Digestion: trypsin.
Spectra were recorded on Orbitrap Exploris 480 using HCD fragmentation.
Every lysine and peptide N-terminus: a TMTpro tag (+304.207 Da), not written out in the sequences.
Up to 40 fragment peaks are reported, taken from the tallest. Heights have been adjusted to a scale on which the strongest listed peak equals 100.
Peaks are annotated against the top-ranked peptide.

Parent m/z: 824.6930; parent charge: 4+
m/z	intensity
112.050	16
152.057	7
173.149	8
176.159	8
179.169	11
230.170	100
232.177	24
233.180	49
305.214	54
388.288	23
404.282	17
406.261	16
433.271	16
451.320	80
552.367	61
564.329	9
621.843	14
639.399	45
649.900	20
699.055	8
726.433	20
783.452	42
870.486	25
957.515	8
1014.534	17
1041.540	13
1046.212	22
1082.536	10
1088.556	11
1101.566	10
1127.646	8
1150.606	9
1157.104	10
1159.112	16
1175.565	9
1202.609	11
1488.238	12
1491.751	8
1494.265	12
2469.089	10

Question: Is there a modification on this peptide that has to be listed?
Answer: No.

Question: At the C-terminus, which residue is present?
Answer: K (lysine).

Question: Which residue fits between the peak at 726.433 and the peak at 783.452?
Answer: Between the peaks lies a gap of 57.019, matching glycine (G), for which the residue mass is 57.021.

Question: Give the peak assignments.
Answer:
| m/z | ion |
|---|---|
| 451.320 | y1 +K |
| 552.367 | y2 +T |
| 639.399 | y3 +S |
| 726.433 | y4 +S |
| 783.452 | y5 +G |
| 870.486 | y6 +S |
| 957.515 | y7 +S |
| 1014.534 | y8 +G |
| 1101.566 | y9 +S |
| 1202.609 | y10 +T |
| 406.261 | b1 +T |
| 1127.646 | b5 |
| 564.329 | b5++ |
| 621.843 | b6++ +D |
| 305.214 | cleaved tag |

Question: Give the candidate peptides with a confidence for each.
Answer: TSSKDDKGSTSSTSGSSGSSTK, 0.99

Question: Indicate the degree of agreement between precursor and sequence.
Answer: Using the theoretical m/z of 824.6956, one obtains an error of -3.2 ppm.

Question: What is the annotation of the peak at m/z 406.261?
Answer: That's b1 at m/z 406.261, in other words the first residue (T), charge 1+.

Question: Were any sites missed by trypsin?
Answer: The enzyme failed to cut after K4 and K7, giving a count of 2.

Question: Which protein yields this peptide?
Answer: SAFB-like transcription modulator (SLTM, Q9NWH9), residues 363 to 384.